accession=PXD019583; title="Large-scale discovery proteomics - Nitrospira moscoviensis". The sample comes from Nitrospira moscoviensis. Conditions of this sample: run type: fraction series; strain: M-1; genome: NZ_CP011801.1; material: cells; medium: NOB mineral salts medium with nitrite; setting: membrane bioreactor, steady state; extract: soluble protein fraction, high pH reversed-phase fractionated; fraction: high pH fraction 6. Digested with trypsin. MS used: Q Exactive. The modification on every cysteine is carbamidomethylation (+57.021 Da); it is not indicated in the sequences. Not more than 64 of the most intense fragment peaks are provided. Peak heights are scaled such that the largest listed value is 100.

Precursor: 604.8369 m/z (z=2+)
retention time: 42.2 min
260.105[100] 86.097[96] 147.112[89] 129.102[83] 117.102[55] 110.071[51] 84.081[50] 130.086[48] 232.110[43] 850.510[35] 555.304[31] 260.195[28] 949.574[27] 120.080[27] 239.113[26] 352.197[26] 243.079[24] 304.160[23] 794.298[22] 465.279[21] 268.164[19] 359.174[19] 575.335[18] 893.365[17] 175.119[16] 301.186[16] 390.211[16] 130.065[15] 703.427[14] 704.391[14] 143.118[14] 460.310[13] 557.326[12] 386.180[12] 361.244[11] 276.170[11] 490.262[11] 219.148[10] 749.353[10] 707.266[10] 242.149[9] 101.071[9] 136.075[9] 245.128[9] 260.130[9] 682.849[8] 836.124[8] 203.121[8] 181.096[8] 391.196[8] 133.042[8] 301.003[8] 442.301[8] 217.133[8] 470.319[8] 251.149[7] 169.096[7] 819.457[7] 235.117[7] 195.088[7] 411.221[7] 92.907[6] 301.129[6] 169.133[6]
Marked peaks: 84.081 is immonium K-NH3, 86.097 is immonium L/I, 120.080 is immonium F, 129.102 is y1-H2O, 130.086 is y1-NH3, 133.042 is immonium C(cam), 147.112 is y1, 232.110 is a2, 260.105 is b2, 260.195 is y2, 276.170 is int. FK, 359.174 is b3, 361.244 is y3, 391.196 is int. FKD, 442.301 is y4-H2O, 460.310 is y4, 490.262 is int. VFKD, 555.304 is y9²⁺, 557.326 is y5-H2O, 575.335 is y5, 703.427 is y6, 749.353 is b6, 850.510 is y7, 949.574 is y8
Leading candidate: VCVFKDVTIK (confident)
Modifications: only the fixed ones; Protein: ABC transporter, ATP-binding protein NrtD (NITMOv2_1273, A0A0K2G9Q5); Residues: 22-31; Protein's organism: Nitrospira moscoviensis; Observed mass: 1207.659 Da